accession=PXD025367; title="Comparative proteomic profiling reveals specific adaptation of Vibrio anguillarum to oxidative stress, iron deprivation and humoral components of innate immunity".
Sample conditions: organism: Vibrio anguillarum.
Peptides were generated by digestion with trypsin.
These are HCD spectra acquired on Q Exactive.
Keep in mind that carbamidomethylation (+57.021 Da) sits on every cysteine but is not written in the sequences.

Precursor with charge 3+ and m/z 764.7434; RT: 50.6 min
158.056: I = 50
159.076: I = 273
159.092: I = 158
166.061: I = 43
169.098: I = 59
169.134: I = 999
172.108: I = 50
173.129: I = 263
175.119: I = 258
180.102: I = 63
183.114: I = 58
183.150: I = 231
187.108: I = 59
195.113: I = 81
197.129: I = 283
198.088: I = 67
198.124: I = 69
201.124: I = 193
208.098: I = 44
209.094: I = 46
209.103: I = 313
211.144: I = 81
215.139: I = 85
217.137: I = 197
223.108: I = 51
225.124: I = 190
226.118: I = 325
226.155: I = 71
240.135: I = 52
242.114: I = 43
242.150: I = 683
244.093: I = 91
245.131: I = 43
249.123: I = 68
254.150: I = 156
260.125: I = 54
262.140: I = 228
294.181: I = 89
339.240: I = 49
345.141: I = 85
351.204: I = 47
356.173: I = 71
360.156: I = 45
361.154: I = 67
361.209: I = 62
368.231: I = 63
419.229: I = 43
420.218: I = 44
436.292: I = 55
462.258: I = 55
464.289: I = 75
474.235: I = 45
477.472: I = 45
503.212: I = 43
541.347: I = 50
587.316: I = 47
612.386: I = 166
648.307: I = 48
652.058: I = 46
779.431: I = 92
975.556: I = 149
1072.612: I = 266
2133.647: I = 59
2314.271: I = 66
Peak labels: 262.140 [y2 +DK], 361.209 [y3 +V], 462.258 [y4 +T], 779.431 [y7 +GIF], 975.556 [y9 +PV], 1072.612 [y10 +P], 242.150 [b2 +IQ], 225.124 [b2-NH3], 474.235 [b4-H2O], 587.316 [b5-H2O], 242.114 [int. TGT-H2O], 244.093 [int. GAD], 254.150 [int. PVG], 260.125 [int. TGT], 294.181 [int. PPV], 345.141 [int. TGAD], 351.204 [int. PPVG], 419.229 [int. GIFT], 464.289 [int. PPVGI]
Candidates, best first: {"IQYSITGTGADLPPVGIFTVDK": "55%", "IQYSITGTGADLPPVGLFTVDK": "30%"}
Measured neutral mass: 2291.208 Da